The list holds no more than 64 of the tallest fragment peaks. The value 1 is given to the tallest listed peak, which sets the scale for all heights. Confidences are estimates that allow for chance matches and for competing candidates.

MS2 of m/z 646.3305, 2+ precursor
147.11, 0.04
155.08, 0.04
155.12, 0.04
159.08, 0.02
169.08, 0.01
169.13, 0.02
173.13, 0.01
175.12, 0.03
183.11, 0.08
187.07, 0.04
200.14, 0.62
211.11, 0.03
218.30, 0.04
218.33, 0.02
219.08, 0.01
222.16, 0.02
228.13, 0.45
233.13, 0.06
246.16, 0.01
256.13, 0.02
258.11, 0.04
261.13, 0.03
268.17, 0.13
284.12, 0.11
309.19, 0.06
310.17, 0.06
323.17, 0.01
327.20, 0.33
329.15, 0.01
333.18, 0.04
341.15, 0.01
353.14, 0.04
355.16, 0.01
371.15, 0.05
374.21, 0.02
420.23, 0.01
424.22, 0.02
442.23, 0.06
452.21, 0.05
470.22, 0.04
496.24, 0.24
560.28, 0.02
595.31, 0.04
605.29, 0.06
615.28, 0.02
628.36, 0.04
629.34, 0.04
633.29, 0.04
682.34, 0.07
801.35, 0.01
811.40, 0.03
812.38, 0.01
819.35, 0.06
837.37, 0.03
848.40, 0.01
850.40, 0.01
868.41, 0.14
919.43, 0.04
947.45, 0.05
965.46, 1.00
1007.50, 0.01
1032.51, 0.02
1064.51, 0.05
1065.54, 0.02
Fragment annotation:
- y1 +K, 147.11
- y3 +GE, 333.18
- y4 +Y, 496.24
- y5 +V, 595.31
- y6 +S, 682.34
- y8 +GE, 868.41
- y9 +P, 965.46
- b2 +NL, 228.13
- b3 +V, 327.20
- y9-H2O, 947.45
- b2-NH3, 211.11
- b3-H2O, 309.19
- b3-NH3, 310.17
- a2, 200.14
- internal-PG, 155.08
- internal-GE-CO, 159.08
- internal-GE, 187.07
- internal-PGE, 284.12
- internal-PGESV, 470.22
- internal-PGESVY, 633.29
Match: NLVPGESVYGEK [near certain, 99%]
Modified residues: none
Chemical formula: C57H90N14O20
Calculated mass: 1290.6456 Da
Intensity explained: 72%
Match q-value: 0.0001
Source protein: rRNA 2'-O-methyltransferase fibrillarin (FBL, P22087)
Species: Homo sapiens
Neutral mass: 1290.646 Da
Order taken from the database: N1-L2, G5-E6, G10-E11

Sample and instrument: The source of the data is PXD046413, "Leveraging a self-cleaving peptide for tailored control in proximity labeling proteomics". The specimen is from Homo sapiens. Sample details: material: cells; extract: streptavidin pull-down of biotinylated proteins. The proteins were cleaved with trypsin. The experiment used Q Exactive HF as its mass spectrometer. Processing: isotope clusters collapsed and converted to charge 1; other peaks left as measured.